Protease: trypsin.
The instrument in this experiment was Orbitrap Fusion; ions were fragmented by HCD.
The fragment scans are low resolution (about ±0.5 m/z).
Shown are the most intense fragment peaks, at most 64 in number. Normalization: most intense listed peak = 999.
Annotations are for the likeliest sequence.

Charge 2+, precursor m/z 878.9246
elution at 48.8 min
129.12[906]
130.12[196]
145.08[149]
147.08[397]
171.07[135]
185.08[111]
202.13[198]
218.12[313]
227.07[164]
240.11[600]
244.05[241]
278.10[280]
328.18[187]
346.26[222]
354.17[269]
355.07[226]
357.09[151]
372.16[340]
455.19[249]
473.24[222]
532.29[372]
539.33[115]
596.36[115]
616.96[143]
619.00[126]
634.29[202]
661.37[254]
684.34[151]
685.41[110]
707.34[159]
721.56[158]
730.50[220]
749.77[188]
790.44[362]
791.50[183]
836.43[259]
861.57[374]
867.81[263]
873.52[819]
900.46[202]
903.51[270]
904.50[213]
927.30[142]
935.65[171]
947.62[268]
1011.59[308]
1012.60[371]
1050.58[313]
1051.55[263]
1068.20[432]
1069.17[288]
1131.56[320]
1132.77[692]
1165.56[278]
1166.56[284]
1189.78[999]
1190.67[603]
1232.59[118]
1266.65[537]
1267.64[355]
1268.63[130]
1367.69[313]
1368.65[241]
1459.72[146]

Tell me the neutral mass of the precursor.
Mass (neutral) 1755.835 Da, computed as (m/z − 1.00728) × 2.

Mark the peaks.
129.12: y1-H2O; 1266.65: y10; 147.08: y1; 532.29: y4; 790.44: y6; 1267.64: y10 13C; 372.16: b5-H2O; 218.12: y2; 1050.58: y8; 1367.69: y11; 1165.56: y9; 903.51: y7; 1051.55: y8 13C; 836.43: b9-H2O; 661.37: y5; 1368.65: y11 13C; 346.26: y3; 473.24: b6-H2O; 634.29: y10^2+; 202.13: b3; 328.18: y3-H2O; 791.50: y6 13C; 707.34: b8; 684.34: y11^2+; 145.08: b2; 185.08: b3-NH3

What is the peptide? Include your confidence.
SGGSTTTDFLEEWKAK
Match confidence: confident
Runners-up: none found